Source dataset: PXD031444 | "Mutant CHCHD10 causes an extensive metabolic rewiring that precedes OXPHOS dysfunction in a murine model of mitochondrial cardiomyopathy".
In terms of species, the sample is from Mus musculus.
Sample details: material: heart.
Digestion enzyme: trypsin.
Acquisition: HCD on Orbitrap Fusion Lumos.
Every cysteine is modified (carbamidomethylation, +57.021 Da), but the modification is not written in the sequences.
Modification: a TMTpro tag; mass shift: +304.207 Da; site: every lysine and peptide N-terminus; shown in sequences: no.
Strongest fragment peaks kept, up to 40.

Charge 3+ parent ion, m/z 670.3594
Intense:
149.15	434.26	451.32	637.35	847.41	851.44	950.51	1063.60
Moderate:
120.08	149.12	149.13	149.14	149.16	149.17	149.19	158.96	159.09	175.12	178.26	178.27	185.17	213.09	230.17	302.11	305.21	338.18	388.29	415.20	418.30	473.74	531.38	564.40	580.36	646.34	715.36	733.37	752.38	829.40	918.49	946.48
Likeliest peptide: EPDSNVIVVDWLYR - 99%
Mods: only the fixed ones | Chemical formula: C86[13C]7H142N20[15N]2O27 | Calculated mass: 2008.0590 Da | Precursor error: -1.3 ppm | Matched intensity: 64% | Bond coverage: 11 of 13 | Observed mass: 2008.056 Da | Residues whose order the peaks leave open: P2-D3, W11-L12
Ion assignments: 175.12 [y1] | 338.18 [y2] | 637.35 [y4] | 752.38 [y5] | 851.44 [y6] | 950.51 [y7] | 1063.60 [y8] | 434.26 [b1] | 646.34 [b3] | 733.37 [b4] | 847.41 [b5] | 946.48 [b6] | 715.36 [b4-H2O] | 829.40 [b5-H2O] | 918.49 [a6] | 213.09 [internal PD] | 302.11 [internal DW] | 159.09 [immonium W] | 305.21 [tag ion]